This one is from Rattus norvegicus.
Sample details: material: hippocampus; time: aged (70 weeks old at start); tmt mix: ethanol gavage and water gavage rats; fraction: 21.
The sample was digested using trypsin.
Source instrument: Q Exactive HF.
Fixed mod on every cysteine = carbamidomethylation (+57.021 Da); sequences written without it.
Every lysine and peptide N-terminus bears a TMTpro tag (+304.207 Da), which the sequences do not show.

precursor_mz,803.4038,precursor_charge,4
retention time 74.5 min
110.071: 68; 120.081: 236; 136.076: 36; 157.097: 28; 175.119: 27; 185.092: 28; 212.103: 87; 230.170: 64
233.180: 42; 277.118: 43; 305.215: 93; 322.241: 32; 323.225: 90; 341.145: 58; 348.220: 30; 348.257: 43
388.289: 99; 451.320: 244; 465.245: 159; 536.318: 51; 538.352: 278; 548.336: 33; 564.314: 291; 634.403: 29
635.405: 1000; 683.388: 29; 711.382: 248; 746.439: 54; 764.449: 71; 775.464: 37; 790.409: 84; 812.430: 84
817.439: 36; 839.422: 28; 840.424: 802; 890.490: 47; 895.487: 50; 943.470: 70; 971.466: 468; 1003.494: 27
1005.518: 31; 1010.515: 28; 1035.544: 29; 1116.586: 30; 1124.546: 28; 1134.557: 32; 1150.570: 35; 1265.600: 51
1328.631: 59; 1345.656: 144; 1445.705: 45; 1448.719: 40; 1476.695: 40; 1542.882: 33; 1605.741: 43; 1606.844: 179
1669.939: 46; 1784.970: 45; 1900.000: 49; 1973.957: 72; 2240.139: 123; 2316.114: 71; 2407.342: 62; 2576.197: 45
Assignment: CVFEMPNEN(+0.98)DKLNDMEPSK (medium, 80%); CVFEMPN(+0.98)ENDKLNDMEPSK (very low, 15%)
Explained peaks under the best match:
110.071: 68 (none); 120.081: 236 (imm(F)); 136.076: 36 (none); 157.097: 28 (internal-PS-CO); 175.119: 27 (none); 185.092: 28 (internal-PS); 212.103: 87 (internal-PN); 230.170: 64 (none)
233.180: 42 (none); 277.118: 43 (internal-FE); 305.215: 93 (tag ion); 322.241: 32 (none); 323.225: 90 (none); 341.145: 58 (internal-PNE); 348.220: 30 (none); 348.257: 43 (none)
388.289: 99 (none); 451.320: 244 (y1); 465.245: 159 (b1); 536.318: 51 (a2); 538.352: 278 (y2); 548.336: 33 (internal-DK); 564.314: 291 (b2); 634.403: 29 (none)
635.405: 1000 (y3); 683.388: 29 (a3); 711.382: 248 (b3); 746.439: 54 (y4-H2O); 764.449: 71 (y4); 775.464: 37 (internal-DKLN); 790.409: 84 (none); 812.430: 84 (a4)
817.439: 36 (none); 839.422: 28 (none); 840.424: 802 (b4); 890.490: 47 (none); 895.487: 50 (y5); 943.470: 70 (a5); 971.466: 468 (b5); 1003.494: 27 (none)
1005.518: 31 (none); 1010.515: 28 (y6); 1035.544: 29 (none); 1116.586: 30 (none); 1124.546: 28 (none); 1134.557: 32 (none); 1150.570: 35 (none); 1265.600: 51 (none)
1328.631: 59 (none); 1345.656: 144 (none); 1445.705: 45 (none); 1448.719: 40 (none); 1476.695: 40 (none); 1542.882: 33 (none); 1605.741: 43 (none); 1606.844: 179 (none)
1669.939: 46 (y9); 1784.970: 45 (y10); 1900.000: 49 (y11); 1973.957: 72 (b11); 2240.139: 123 (y14); 2316.114: 71 (b14); 2407.342: 62 (none); 2576.197: 45 (b16)